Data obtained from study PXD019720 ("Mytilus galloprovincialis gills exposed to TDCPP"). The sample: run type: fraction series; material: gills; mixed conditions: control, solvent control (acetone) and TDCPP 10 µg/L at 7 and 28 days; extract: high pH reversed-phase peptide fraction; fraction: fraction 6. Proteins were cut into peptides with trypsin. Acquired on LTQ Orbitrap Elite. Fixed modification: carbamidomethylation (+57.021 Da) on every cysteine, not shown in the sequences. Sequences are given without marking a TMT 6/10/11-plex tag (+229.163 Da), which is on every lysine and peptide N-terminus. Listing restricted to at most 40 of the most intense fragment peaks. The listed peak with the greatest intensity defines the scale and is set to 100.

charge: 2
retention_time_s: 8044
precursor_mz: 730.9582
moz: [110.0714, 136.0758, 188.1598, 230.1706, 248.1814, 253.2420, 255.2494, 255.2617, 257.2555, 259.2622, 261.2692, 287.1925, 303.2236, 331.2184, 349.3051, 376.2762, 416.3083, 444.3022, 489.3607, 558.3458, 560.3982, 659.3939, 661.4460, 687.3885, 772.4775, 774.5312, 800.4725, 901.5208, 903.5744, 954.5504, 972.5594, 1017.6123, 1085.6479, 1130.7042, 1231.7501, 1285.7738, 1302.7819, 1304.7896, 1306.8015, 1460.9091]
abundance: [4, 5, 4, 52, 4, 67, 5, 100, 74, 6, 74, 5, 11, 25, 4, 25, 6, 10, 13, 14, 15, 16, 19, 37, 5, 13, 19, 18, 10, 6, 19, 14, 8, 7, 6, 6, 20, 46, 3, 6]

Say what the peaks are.
376.28: y1 +K, 489.36: y2 +L, 560.40: y3 +A, 661.45: y4 +T, 774.53: y5 +L, 903.57: y6 +E, 1017.61: y7 +N, 1130.70: y8 +I, 331.22: b1 +T, 444.30: b2 +I, 558.35: b3 +N, 687.39: b4 +E, 800.47: b5 +L, 901.52: b6 +T, 972.56: b7 +A, 1085.65: b8 +L, 954.55: b7-H2O, 303.22: a1, 416.31: a2, 659.39: a4, 772.48: a5, 1460.91: p, 230.17: whole tag

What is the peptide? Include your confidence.
TINELTALK
How sure: firm
Close rivals: none found

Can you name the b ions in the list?
b1, b2, b3, b4, b5, b6, b7 and b8.

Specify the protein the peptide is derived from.
Paramyosin (O96064), residues 447 to 455; the same sequence is also encoded elsewhere (other genes: 1).

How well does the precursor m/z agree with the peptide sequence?
Calculated m/z 730.9581 implies an error of +0.2 ppm.